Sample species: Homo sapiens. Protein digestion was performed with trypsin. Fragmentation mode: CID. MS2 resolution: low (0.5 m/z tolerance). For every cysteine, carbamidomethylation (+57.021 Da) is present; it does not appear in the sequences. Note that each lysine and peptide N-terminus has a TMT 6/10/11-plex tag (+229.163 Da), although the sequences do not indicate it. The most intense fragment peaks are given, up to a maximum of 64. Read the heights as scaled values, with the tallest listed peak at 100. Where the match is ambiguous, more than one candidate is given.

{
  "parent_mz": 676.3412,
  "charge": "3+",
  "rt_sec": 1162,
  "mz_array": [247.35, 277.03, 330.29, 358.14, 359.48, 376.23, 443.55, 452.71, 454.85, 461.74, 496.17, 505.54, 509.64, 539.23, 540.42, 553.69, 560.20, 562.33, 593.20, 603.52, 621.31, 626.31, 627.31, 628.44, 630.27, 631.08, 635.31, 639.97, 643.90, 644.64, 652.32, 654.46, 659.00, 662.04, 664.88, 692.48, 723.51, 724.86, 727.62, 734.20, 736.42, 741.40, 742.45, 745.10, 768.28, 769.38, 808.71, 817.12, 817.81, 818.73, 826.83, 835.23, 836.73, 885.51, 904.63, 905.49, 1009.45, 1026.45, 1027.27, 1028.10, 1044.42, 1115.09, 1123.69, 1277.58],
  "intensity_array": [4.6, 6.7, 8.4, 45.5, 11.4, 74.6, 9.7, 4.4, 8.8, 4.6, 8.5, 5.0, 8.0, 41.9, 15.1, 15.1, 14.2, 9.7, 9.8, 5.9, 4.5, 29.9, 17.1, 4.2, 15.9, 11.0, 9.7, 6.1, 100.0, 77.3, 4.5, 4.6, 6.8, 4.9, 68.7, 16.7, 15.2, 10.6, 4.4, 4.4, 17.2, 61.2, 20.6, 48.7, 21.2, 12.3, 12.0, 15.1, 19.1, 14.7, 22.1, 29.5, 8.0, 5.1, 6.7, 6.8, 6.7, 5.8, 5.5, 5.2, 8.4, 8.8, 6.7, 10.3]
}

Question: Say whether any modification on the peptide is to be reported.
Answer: No.

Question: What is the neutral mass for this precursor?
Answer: 2026.002 Da, from (m/z − 1.00728) × 3.

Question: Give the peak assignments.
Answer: 358.14 -> b1 | 376.23 -> y1 | 461.74 -> b7++ | 496.17 -> b8-H2O++ | 509.64 -> y6++ | 539.23 -> y2 | 540.42 -> y2 M+1 | 562.33 -> b9++ | 593.20 -> y8-NH3++ or y8-H2O++ | 626.31 -> y3 | 630.27 -> y9++ | 643.90 -> b10++ | 692.48 -> b11-H2O++ | 741.40 -> y4 | 742.45 -> y4 M+1 | 745.10 -> b12++ | 768.28 -> b5 | 769.38 -> b5 M+1 | 835.23 -> y13++ | 905.49 -> b7-NH3 | 1009.45 -> b8

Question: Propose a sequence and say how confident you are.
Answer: QPPSEGPSNYDSYK [high, 99%]

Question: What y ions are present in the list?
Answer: y1, y2, y3, y4, y6, y9 and y13.